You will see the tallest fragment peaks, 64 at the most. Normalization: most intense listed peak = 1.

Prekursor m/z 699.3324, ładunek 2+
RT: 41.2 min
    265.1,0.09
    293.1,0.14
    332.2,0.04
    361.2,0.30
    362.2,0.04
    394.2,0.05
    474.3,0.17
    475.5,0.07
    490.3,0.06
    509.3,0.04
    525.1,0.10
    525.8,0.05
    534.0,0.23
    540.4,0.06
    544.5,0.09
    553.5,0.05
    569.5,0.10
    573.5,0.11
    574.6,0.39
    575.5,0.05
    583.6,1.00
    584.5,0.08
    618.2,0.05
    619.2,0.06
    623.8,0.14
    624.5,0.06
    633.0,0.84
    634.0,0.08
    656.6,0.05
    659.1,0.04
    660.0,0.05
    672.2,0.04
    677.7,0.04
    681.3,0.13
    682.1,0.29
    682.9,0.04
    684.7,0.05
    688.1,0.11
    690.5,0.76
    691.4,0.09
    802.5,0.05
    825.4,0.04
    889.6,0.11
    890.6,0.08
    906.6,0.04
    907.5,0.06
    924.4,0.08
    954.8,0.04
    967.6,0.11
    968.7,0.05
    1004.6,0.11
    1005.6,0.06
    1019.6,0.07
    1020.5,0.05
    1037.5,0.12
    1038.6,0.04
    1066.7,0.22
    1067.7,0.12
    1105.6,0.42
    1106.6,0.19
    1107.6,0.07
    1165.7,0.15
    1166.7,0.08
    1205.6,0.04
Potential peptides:
- YETDSNDVISVR | 99%
Mods: none | Molecular formula: C58H92N16O24 | Calculated monoisotopic mass: 1396.6470 Da | Backbone bonds with an ion: 7 of 11 | Source protein: DNA-directed RNA polymerase subunit beta (rpoB, Q18CF1) | Taxon: Clostridioides difficile | Neutral mass: 1396.650 Da | Specificity: one end was not made by the enzyme | Stretches of unproven order: Y1-E2, N6-D7, S10-R12
Ions assigned: 265.1: a2, 293.1: b2, 361.2: y3, 362.2: y3 iso1, 394.2: b3, 474.3: y4, 475.5: y4 iso1, 509.3: b4, 544.5: y10-H2O++, 553.5: y10++, 573.5: y5, 690.5: prec-H2O++, 802.5: y7, 825.4: b7, 889.6: y8, 890.6: y8 iso1, 907.5: b8-NH3, 924.4: b8, 1004.6: y9, 1005.6: y9 iso1, 1019.6: b9-H2O, 1037.5: b9, 1038.6: b9 iso1, 1105.6: y10, 1106.6: y10 iso1, 1205.6: b11-H2O

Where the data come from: The sample was taken from Clostridioides difficile 050-P50-2011. Experimental condition: material: cells (cytoplasmic proteome); genotype: wild type; treatment: low iron; dose: 0.2 µM iron; time: exponential growth phase; medium: Clostridium difficile minimal medium (CDMM). enzyme=trypsin. Precursors were fragmented using CID; instrument: LTQ Orbitrap Elite. MS2 resolution: low (0.5 m/z tolerance).